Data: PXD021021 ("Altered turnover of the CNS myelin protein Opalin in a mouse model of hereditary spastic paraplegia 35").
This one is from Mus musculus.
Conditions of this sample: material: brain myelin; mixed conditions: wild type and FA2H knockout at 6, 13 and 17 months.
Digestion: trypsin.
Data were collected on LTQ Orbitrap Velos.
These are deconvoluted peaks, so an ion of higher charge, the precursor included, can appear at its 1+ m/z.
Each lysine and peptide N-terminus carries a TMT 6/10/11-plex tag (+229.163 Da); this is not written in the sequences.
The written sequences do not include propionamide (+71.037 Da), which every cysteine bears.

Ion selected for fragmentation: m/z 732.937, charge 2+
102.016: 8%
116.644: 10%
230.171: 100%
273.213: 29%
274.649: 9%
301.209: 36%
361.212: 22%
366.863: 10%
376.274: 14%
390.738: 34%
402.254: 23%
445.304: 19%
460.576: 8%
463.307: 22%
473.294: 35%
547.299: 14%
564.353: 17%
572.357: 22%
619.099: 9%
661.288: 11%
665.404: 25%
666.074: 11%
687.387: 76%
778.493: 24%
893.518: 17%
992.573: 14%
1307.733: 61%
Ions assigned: y1 at 376.274, y2 at 463.307, y3 at 564.353, y4 at 665.404, y5 at 778.493, y6 at 893.518, y7 at 992.573, b1 at 301.209, b2 at 402.254, b3 at 473.294, b4 at 572.357, b5 at 687.387, a1 at 273.213, a3 at 445.304, cleaved tag at 230.171
Sequences that fit:
#1 ATAVDITTSK	secure, 99%
Calculated monoisotopic mass: 1463.8601 Da
Bonds covered: 9 of 9
Protein: Heat shock 70 kDa protein 12A (Hspa12a, Q8K0U4)
Location: 655-664
Observed mass: 1463.859 Da
Order not fixed by the main ion series: none